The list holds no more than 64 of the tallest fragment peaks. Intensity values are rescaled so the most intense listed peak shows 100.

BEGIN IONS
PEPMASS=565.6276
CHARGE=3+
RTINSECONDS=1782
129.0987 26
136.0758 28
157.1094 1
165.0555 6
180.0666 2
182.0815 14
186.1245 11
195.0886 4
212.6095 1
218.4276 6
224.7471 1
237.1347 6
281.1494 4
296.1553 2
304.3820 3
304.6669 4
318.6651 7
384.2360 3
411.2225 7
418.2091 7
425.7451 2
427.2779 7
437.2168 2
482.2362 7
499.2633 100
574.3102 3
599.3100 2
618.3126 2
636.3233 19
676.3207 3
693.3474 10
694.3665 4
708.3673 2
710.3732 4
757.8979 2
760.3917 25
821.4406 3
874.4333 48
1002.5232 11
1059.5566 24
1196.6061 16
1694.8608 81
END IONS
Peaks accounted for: Y immonium (136.0758); y1 (182.0815); internal-GK (186.1245); internal-HG (195.0886); internal-HV (237.1347); y2 (281.1494); b5++ (318.6651); b3 (384.2360); b7++ (411.2225); y3 (418.2091); b4-NH3 (482.2362); b4 (499.2633); y4 (574.3102); b5-H2O (618.3126); b5 (636.3233); b6-NH3 (676.3207); b6 (693.3474); y5 (760.3917); b7 (821.4406); y6 (874.4333); y7 (1002.5232); y8 (1059.5566); y9 (1196.6061); prec (1694.8608)
Candidate: RLNDHGKNWRHVY - 99%
PTMs: none
Formula: C75H111N27O19
Calculated monoisotopic mass: 1693.8550 Da
Error: +3.5 ppm
Bonds covered: 10 of 12
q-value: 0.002
Observed mass: 1693.861 Da
Residues whose order the peaks leave open: R1-N3

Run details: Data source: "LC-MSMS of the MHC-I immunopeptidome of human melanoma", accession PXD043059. Species of origin: Homo sapiens. Sample conditions: extract: MHC class I immunoprecipitated peptides. Data were acquired on peptides that had not been treated with a protease. The spectra were recorded on orbitrap.